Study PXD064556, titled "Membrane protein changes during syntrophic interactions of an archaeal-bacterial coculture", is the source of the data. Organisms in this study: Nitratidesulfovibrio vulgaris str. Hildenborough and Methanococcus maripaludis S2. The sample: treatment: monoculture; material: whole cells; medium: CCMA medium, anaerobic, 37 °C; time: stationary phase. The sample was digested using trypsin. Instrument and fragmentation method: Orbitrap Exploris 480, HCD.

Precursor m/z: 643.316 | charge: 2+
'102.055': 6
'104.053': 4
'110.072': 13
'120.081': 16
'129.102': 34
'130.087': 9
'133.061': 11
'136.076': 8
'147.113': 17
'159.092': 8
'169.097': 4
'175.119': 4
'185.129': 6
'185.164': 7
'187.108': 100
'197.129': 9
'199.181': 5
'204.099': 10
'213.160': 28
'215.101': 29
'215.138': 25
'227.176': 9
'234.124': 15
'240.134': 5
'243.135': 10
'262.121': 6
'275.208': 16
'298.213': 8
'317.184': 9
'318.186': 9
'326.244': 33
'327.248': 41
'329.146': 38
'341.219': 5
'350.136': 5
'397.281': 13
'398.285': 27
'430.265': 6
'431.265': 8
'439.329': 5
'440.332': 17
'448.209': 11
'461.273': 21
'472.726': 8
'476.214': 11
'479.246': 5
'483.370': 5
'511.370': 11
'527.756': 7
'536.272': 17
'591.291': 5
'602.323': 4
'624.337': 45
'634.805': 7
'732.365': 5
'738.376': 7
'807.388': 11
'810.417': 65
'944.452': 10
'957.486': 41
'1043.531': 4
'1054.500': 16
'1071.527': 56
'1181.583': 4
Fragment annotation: 147.113: y1, 275.208: y2, 461.273: y4, 624.337: y5, 810.417: y6, 957.486: y7, 479.246: y7^2+, 1071.527: y8, 536.272: y8^2+, 215.101: b2, 329.146: b3, 476.214: b4, 129.102: y1-18, 130.087: y1-17, 1054.500: y8-17, 527.756: y8-17^2+, 187.108: a2, 634.805: parent-17^2+, 234.124: int(NF-28), 262.121: int(NF), 350.136: int(YGE), 102.055: E immonium, 120.081: F immonium, 136.076: Y immonium, 159.092: W immonium
Peptide: DVNFWYGEKK, very high
Modified residues: none
Share of listed intensity explained: 59%
Backbone bonds with an ion: 7 of 9
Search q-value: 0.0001
Protein's organism: Methanococcus maripaludis
Stretches of unproven order: D1-V2, G7-E8